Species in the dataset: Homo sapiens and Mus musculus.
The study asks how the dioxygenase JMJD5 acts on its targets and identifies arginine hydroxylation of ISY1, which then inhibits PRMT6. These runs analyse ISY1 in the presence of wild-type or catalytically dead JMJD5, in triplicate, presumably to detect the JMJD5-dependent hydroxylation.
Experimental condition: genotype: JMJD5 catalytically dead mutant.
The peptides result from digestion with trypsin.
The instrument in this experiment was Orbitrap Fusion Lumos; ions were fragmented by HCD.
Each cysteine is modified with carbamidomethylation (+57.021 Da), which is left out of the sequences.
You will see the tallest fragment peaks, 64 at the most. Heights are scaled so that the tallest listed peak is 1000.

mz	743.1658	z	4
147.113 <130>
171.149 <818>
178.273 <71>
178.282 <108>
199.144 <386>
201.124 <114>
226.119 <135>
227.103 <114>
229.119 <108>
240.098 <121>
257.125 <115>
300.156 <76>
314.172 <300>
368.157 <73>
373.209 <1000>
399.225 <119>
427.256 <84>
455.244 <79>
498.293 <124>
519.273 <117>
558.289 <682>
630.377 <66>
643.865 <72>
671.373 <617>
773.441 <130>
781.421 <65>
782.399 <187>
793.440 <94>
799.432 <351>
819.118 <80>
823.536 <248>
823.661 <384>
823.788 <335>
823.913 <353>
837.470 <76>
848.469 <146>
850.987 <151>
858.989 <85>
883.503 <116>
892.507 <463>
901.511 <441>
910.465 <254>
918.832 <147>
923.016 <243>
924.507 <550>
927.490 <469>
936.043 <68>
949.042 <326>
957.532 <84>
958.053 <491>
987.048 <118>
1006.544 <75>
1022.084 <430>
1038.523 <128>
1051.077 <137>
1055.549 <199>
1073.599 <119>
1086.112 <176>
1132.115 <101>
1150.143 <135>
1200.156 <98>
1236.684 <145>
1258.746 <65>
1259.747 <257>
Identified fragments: y1 = 147.113, y3 = 373.209, y5 = 558.289, y6 = 671.373, y7 = 799.432, y8 = 927.490, y9 = 1055.549, y18++ = 1006.544, y22++ = 1236.684, y23+++ = 848.469, y25+++ = 924.507, y26+++ = 957.532, b2 = 199.144, b3 = 314.172, b4 = 427.256, b5 = 498.293, b10 = 1073.599, b16++ = 850.987, b17++ = 901.511, b18++ = 958.053, b19++ = 1022.084, b20++ = 1086.112, b21++ = 1150.143, y7-H2O = 781.421, y7-NH3 = 782.399, y8-NH3 = 910.465, y8-H2O++ = 455.244, y9-NH3 = 1038.523, y9-H2O++ = 519.273, b17-H2O++ = 892.507, a2 = 171.149, int IS = 201.124, int QP = 226.119, int PE = 227.103, int DL = 229.119, int QQ = 257.125, int DLA = 300.156, int VDLA = 399.225
Candidate peptides:
1. VVDLAPLHLDARISLSTLQQQLGQPEK: 99%
Chemical formula: C131H221N37O41; Monoisotopic mass: 2968.6346 Da; Precursor mass error: -0.2 ppm; Explained intensity: 72%; Bond coverage: 16 of 26; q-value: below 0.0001; Protein: General transcription factor 3C polypeptide 3 (GTF3C3, Q9Y5Q9); Organism: Homo sapiens; Precursor neutral mass: 2968.634 Da